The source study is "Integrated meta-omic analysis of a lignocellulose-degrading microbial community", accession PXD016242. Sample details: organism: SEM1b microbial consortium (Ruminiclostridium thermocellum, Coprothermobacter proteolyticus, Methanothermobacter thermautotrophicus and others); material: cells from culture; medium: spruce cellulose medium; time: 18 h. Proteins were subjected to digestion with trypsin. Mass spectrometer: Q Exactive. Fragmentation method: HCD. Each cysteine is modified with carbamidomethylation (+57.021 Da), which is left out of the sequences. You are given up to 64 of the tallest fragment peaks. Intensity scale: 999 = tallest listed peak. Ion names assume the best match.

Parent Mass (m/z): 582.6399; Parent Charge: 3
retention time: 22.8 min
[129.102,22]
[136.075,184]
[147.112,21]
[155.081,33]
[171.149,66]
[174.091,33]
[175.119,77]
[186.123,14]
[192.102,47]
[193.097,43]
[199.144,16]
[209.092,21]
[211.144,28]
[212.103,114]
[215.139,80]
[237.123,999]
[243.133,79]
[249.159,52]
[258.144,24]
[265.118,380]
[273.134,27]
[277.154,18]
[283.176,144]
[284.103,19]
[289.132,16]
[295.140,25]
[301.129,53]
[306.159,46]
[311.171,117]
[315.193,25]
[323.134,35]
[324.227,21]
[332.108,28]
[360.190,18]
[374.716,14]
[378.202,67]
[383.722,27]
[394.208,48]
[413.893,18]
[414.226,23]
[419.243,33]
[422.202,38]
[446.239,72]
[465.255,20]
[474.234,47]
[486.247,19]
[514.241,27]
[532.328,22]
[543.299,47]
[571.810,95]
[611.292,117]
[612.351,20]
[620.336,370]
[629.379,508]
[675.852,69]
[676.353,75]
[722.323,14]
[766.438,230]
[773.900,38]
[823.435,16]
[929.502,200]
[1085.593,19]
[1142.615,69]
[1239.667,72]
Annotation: imm(Y) = 136.08, internal-PG = 155.08, y1 = 175.12, internal-PL = 211.14, internal-PGG = 212.10, internal-LE-CO = 215.14, a2 = 237.12, internal-LE = 243.13, internal-YL-CO = 249.16, b2 = 265.12, internal-YH-CO = 273.13, internal-YL = 277.15, y2-NH3 = 289.13, internal-YH = 301.13, y2 = 306.16, internal-PGGV = 311.17, y5^2 = 315.19, internal-PLI = 324.23, b3-H2O = 360.19, b3 = 378.20, y6^2 = 383.72, y3 = 419.24, y7^2 = 465.26, internal-PGGVY = 474.23, y4 = 532.33, y9^2 = 543.30, y10^2 = 571.81, internal-PGGVYH = 611.29, y5-NH3 = 612.35, y11^2 = 620.34, y5 = 629.38, y12-H2O^2 = 675.85, y12-H2O^2 iso1 = 676.35, y6 = 766.44, y7 = 929.50, y9 = 1085.59, y10 = 1142.62, y11 = 1239.67
ID: TYLEPGGVYHPLIMR
Confidence: 0.99
PTMs: none
Formula: C81H124N20O21S
Mass error: +0.5 ppm
Intensity explained: 84%
From protein: Fe-S oxidoreductase (COPRO5265_1239, B5Y9U8)
Protein's organism: Coprothermobacter proteolyticus
Precursor neutral mass: 1744.898 Da